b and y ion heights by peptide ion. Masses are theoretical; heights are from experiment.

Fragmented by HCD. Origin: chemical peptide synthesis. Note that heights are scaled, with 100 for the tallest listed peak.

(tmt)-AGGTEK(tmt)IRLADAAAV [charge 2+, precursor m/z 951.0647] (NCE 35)
[1600.92]=4 [y14]
[1115.68]=2 [b7]
[1002.60]=2 [b6]
[899.53]=2 [y9]
[892.53]=16 [b14++]
[857.01]=14 [b13++]
[821.49]=8 [b12++]
[800.96]=5 [y14++]
[785.97]=100 [b11++]
[728.46]=4 [b10++]
[692.94]=3 [b9++]
[645.34]=2 [b5]
[636.40]=4 [b8++]
[628.90]=4 [y10++]
[516.30]=2 [b4]
[415.25]=2 [b3]
[358.23]=3 [b2]
[301.21]=8 [b1]

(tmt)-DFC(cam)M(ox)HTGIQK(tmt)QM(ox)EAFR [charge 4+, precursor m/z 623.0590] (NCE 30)
[845.95]=11 [y12++]
[799.33]=22 [b4]
[777.42]=78 [y11++]
[726.90]=100 [y10++]
[652.30]=44 [b3]
[641.84]=22 [y8++]
[604.28]=11 [b8++]
[577.81]=22 [y7++]
[564.96]=11 [b10+++]
[564.30]=22 [y12+++]
[547.73]=11 [b7++]
[519.22]=44 [b6++]
[492.27]=11 [b2]
[468.70]=44 [b5++]
[393.22]=22 [y3]
[345.20]=33 [b1]
[175.12]=33 [y1]

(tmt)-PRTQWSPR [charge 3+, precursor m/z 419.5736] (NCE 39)
[774.39]=24 [y6]
[712.43]=7 [b4]
[673.34]=18 [y5]
[584.37]=17 [b3]
[545.28]=80 [y4]
[493.27]=57 [b6++]
[449.76]=25 [b5++]
[359.20]=85 [y3]
[356.72]=25 [b4++]
[292.69]=6 [b3++]
[272.17]=64 [y2]
[242.17]=20 [b2++]
[180.11]=4 [y3++]
[175.12]=100 [y1]
[136.59]=3 [y2++]

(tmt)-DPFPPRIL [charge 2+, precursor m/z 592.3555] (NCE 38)
[839.51]=100 [y7]
[742.46]=3 [y6]
[686.37]=2 [b4]
[595.39]=14 [y5]
[589.32]=44 [b3]
[526.81]=3 [b7++]
[498.34]=3 [y4]
[470.27]=24 [b6++]
[442.25]=7 [b2]
[345.20]=90 [b1]
[298.20]=1 [y5++]
[245.19]=3 [y2]
[132.10]=2 [y1]

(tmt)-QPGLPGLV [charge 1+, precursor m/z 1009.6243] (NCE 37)
[779.46]=2 [b6]
[652.40]=6 [y7]
[625.39]=25 [b4]
[512.30]=49 [b3]
[498.33]=2 [y5]
[455.28]=5 [b2]
[385.24]=36 [y4]
[358.23]=100 [b1]
[288.19]=3 [y3]
[231.17]=7 [y2]

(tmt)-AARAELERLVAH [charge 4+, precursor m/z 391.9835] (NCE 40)
[1037.57]=1 [y9]
[970.55]=1 [b7]
[728.43]=1 [b5]
[724.41]=1 [y6]
[620.37]=2 [b9++]
[595.37]=1 [y5]
[563.83]=3 [b8++]
[519.29]=1 [y9++]
[485.78]=24 [b7++]
[470.62]=1 [b11+++]
[446.94]=11 [b10+++]
[439.27]=1 [y4]
[421.26]=11 [b6++]
[413.92]=14 [b9+++]
[376.22]=62 [b8+++]
[372.24]=16 [b2]
[364.72]=38 [b5++]
[326.18]=4 [y3]
[301.21]=21 [b1]
[300.19]=3 [b4++]
[298.19]=2 [y5++]
[264.68]=12 [b3++]
[227.11]=18 [y2]
[156.08]=100 [y1]

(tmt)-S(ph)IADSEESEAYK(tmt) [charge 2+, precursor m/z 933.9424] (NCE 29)
[1470.72]=25 [y11]
[1357.63]=38 [y10]
[1328.55]=5 [b10]
[1286.59]=30 [y9]
[1257.51]=6 [b9]
[1171.57]=97 [y8]
[1084.54]=16 [y7]
[1041.43]=11 [b7]
[955.49]=35 [y6]
[912.39]=9 [b6]
[826.45]=53 [y5]
[783.35]=4 [b5]
[739.42]=19 [y4]
[696.32]=63 [b4]
[610.38]=73 [y3]
[581.29]=26 [b3]
[539.34]=57 [y2]
[510.25]=5 [b2]
[397.17]=61 [b1]
[376.28]=100 [y1]

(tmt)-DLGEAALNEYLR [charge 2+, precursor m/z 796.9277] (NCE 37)
[1418.74]=11 [b11]
[1305.65]=11 [b10]
[1248.66]=61 [y11]
[1142.59]=32 [b9]
[1135.57]=39 [y10]
[1078.55]=7 [y9]
[1013.55]=21 [b8]
[949.51]=36 [y8]
[899.50]=36 [b7]
[878.47]=14 [y7]
[807.44]=11 [y6]
[786.42]=93 [b6]
[715.38]=54 [b5]
[694.35]=11 [y5]
[644.35]=50 [b4]
[580.31]=7 [y4]
[515.30]=18 [b3]
[458.28]=25 [b2]
[451.27]=36 [y3]
[345.20]=100 [b1]
[288.20]=11 [y2]
[175.12]=75 [y1]

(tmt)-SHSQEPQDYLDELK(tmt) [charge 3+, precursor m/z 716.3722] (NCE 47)
[1138.53]=2 [b8]
[1124.60]=1 [y7]
[1009.58]=2 [y6]
[895.45]=1 [b6]
[846.51]=8 [y5]
[798.39]=35 [b5]
[733.43]=27 [y4]
[669.35]=42 [b4]
[618.40]=26 [y3]
[569.77]=4 [b8++]
[541.29]=52 [b3]
[489.36]=41 [y2]
[454.26]=74 [b2]
[448.23]=11 [b6++]
[399.70]=27 [b5++]
[376.28]=100 [y1]
[335.18]=30 [b4++]
[317.20]=59 [b1]
[271.15]=19 [b3++]
[227.63]=27 [b2++]

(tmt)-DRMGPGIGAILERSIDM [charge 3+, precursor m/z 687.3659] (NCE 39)
[1428.75]=4 [y14]
[1371.73]=3 [y13]
[1274.68]=3 [y12]
[1217.66]=4 [y11]
[1197.66]=4 [b10]
[1104.57]=33 [y10]
[1084.58]=11 [b9]
[1047.55]=10 [y9]
[1013.54]=4 [b8]
[976.51]=15 [y8]
[956.52]=12 [b7]
[898.51]=8 [b15++]
[863.43]=35 [y7]
[858.45]=9 [y16++]
[843.43]=10 [b6]
[841.96]=5 [b14++]
[750.35]=16 [y6]
[720.40]=35 [b12++]
[689.36]=4 [b4]
[655.88]=43 [b11++]
[632.34]=5 [b3]
[621.30]=21 [y5]
[599.33]=100 [b10++]
[542.79]=96 [b9++]
[507.27]=51 [b8++]
[501.30]=4 [b2]
[478.76]=16 [b7++]
[422.22]=40 [b6++]
[393.71]=9 [b5++]
[345.20]=28 [b1]
[316.67]=3 [b3++]
[265.09]=24 [y2]
[251.15]=35 [b2++]
[150.06]=19 [y1]